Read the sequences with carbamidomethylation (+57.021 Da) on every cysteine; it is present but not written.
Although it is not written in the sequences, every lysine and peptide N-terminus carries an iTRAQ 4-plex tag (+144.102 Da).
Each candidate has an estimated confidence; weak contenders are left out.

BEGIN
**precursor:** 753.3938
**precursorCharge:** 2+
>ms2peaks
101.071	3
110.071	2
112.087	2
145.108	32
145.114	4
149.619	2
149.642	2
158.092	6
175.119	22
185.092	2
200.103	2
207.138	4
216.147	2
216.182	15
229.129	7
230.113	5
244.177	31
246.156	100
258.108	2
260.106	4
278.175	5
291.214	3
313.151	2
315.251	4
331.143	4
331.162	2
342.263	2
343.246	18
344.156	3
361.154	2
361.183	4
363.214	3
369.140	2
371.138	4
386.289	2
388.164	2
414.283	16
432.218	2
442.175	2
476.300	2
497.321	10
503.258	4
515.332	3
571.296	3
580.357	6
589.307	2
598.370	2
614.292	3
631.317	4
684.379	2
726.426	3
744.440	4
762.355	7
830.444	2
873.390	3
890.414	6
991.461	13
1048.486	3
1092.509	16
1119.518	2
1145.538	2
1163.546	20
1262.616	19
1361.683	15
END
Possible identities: {"VVATTQMQAADAR": 0.99}
Modified residues: only the fixed ones | Monoisotopic mass: 1504.7790 Da | Share of listed intensity explained: 84% | Protein: Aminopeptidase N (Anpep, P97449) | Measured neutral mass: 1504.773 Da | Order not shown by the fragments: none
Identified fragments: 101.071 -> imm(Q), 112.087 -> imm(R-NH3), 145.108 -> whole tag, 158.092 -> y1-NH3, 175.119 -> y1, 200.103 -> internal-QA, 216.182 -> a1, 229.129 -> y2-NH3, 230.113 -> internal-TQ, 244.177 -> b1, 246.156 -> y2, 258.108 -> internal-AAD, 260.106 -> internal-QM, 313.151 -> internal-TTQ-H2O, 315.251 -> a2, 331.143 -> internal-MQA, 331.162 -> internal-TTQ, 343.246 -> b2, 344.156 -> y3-NH3, 361.154 -> internal-TQM, 361.183 -> y3, 386.289 -> a3, 388.164 -> internal-QMQ, 414.283 -> b3, 432.218 -> y4, 497.321 -> b4-H2O, 503.258 -> y5, 515.332 -> b4, 598.370 -> b5-H2O, 614.292 -> y6-NH3, 631.317 -> y6, 726.426 -> b6-H2O, 744.440 -> b6, 762.355 -> y7, 873.390 -> y8-NH3, 890.414 -> y8, 991.461 -> y9, 1092.509 -> y10, 1145.538 -> y11-H2O, 1163.546 -> y11, 1262.616 -> y12

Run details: Material from Mus musculus was analysed. Conditions of this sample: material: sperm; itraq mix: Cmtm4 knockout and wild type. Digested with trypsin. Instrument of acquisition: Q Exactive.